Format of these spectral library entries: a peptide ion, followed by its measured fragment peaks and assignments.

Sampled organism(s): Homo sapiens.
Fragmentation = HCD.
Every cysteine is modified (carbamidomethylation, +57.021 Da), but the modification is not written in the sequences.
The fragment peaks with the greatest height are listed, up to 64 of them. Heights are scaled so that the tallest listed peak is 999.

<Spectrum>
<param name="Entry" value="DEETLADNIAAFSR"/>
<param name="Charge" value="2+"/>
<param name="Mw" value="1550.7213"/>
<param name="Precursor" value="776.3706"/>
<masses>120.081 129.103 136.076 147.113 157.134 175.119 181.061 183.150 185.092 185.128 187.144 199.071 213.087 215.139 217.082 231.097 245.077 245.125 262.151 274.187 280.165 308.160 326.171 332.198 342.129 356.111 374.119 409.219 414.201 429.159 430.145 439.148 441.199 442.181 457.157 475.169 480.259 518.194 525.221 542.246 543.233 551.295 560.255 570.242 588.249 641.279 659.284 664.378 710.411 734.359 778.421 804.401 893.449 919.436 947.462 964.486 1017.517 1018.508 1077.569 1118.554 1119.557 1178.620 1289.636 1307.678</masses>
<heights>78 42 20 17 42 104 23 35 33 36 50 46 132 37 262 49 438 41 132 22 21 21 49 36 41 23 182 174 19 17 17 70 16 17 344 179 189 17 35 50 20 346 38 115 38 38 21 129 20 66 290 41 517 35 42 999 21 35 329 19 74 237 21 52</heights>
<label>"imm(F)" "" "" "" "internal-LA-CO" "y1" "" "" "" "internal-LA" "internal-TL-CO" "" "internal-ET-H2O" "internal-TL" "a2" "internal-ET" "b2" "y2-NH3" "y2" "" "" "" "" "" "" "b3-H2O" "b3" "y3" "internal-LADN" "" "" "" "" "" "b4-H2O" "b4" "y4" "" "" "" "" "y5" "a5" "b5-H2O" "b5" "b6-H2O" "b6" "y6" "" "" "y7" "" "y8" "" "y9-NH3" "y9" "" "" "y10" "" "" "y11" "" ""</label>
</Spectrum>
Assignment confidence: 99%

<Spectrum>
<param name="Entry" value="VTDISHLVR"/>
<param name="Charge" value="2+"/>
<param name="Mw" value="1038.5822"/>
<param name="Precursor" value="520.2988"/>
<masses>110.072 114.128 120.081 128.107 129.103 130.086 136.075 147.112 149.045 157.098 167.042 167.055 168.056 169.052 169.133 173.129 175.120 183.113 201.123 216.134 217.080 222.086 223.064 225.042 226.042 233.131 239.095 244.165 274.187 281.051 283.030 298.140 299.062 301.060 306.185 316.150 326.967 338.186 344.976 345.977 346.974 359.028 361.026 362.727 387.271 404.200 415.038 416.037 464.954 470.766 472.287 524.331 568.281 575.277 611.363 672.404 724.446 799.421 807.379 839.473 843.337 912.512 940.520 950.501</masses>
<heights>43 20 16 25 109 14 56 18 110 13 17 309 54 18 20 68 80 15 70 15 13 13 55 44 14 17 94 14 13 71 26 60 999 241 18 67 18 16 170 191 50 111 17 20 16 22 116 198 17 127 17 62 13 14 248 15 100 19 14 200 14 20 83 25</heights>
<label>"imm(H)" "" "" "" "" "" "" "" "" "" "" "" "" "" "" "a2" "y1" "b2-H2O" "b2" "" "" "" "" "" "" "" "" "" "y2" "" "" "b3-H2O" "" "" "y5++" "b3" "" "" "" "" "" "" "" "y6++" "y3" "" "" "" "" "y8++" "" "y4" "" "" "y5" "" "y6" "" "" "y7" "" "" "y8" ""</label>
</Spectrum>
Assignment confidence: 99%